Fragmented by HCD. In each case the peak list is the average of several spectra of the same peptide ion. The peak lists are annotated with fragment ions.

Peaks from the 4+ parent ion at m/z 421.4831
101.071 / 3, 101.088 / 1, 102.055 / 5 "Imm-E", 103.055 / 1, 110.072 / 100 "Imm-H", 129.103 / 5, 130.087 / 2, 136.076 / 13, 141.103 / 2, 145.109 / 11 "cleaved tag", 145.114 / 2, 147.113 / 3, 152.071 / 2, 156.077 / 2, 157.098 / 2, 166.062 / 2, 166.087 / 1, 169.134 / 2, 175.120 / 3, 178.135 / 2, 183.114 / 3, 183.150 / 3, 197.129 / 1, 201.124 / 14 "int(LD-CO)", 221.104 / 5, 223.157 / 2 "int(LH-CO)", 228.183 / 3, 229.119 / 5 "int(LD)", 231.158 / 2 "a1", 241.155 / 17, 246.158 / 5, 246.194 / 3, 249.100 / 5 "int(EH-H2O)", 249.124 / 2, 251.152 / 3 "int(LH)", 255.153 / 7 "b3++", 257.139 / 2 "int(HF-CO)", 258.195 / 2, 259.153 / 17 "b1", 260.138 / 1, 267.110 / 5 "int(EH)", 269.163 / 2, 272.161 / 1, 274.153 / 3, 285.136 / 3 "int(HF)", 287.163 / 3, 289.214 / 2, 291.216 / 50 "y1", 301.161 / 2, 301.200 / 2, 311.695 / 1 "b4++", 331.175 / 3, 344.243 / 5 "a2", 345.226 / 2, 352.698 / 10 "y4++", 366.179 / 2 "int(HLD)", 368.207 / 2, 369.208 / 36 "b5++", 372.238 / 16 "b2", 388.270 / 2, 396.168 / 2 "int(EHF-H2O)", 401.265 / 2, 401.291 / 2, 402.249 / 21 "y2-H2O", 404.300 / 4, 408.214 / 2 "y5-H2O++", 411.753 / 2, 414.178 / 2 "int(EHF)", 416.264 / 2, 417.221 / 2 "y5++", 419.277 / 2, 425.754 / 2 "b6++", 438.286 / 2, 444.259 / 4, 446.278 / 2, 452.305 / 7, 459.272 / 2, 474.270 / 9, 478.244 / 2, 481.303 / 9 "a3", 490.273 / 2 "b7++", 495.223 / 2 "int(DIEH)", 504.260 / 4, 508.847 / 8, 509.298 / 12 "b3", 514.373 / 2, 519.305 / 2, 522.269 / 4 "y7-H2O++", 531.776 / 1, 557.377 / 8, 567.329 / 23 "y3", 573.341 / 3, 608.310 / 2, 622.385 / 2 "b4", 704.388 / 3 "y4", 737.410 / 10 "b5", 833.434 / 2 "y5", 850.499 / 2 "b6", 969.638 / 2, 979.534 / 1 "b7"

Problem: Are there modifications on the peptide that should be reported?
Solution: Yes. What should be reported: an iTRAQ 4-plex tag on the N-terminus and an iTRAQ 4-plex tag on K11.

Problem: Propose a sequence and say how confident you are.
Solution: {"[+144.1021]-NLHLDIEHFEK[+144.1021]": "confident"}